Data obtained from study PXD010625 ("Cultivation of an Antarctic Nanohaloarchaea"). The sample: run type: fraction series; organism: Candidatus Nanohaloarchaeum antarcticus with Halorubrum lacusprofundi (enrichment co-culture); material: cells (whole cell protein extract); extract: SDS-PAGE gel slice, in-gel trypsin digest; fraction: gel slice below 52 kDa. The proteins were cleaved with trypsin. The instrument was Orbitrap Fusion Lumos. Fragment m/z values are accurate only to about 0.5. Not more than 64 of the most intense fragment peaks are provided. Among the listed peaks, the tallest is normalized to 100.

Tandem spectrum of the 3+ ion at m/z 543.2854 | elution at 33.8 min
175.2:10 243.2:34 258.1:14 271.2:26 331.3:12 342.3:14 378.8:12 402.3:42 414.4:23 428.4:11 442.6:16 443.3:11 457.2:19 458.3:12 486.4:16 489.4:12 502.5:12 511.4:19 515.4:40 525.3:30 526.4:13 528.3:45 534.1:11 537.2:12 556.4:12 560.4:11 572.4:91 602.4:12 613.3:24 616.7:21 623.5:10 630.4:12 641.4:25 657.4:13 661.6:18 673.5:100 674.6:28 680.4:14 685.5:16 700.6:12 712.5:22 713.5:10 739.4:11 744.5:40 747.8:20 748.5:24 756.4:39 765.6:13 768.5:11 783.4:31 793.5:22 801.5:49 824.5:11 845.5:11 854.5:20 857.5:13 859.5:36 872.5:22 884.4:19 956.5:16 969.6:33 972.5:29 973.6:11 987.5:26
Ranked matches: {"[Carbamidomethyl]-NVADAIDAGATGLAVGR": "moderate"}
Fragment ions: 175.2: y1; 243.2: a2; 271.2: b2; 331.3: y3; 342.3: b3; 402.3: y4; 414.4: b8 2+; 457.2: b4; 515.4: y5; 528.3: b5; 572.4: y6; 641.4: b6; 673.5: y7; 674.6: y7 isotope; 744.5: y8; 756.4: b7; 801.5: y9; 872.5: y10; 884.4: b9; 987.5: y11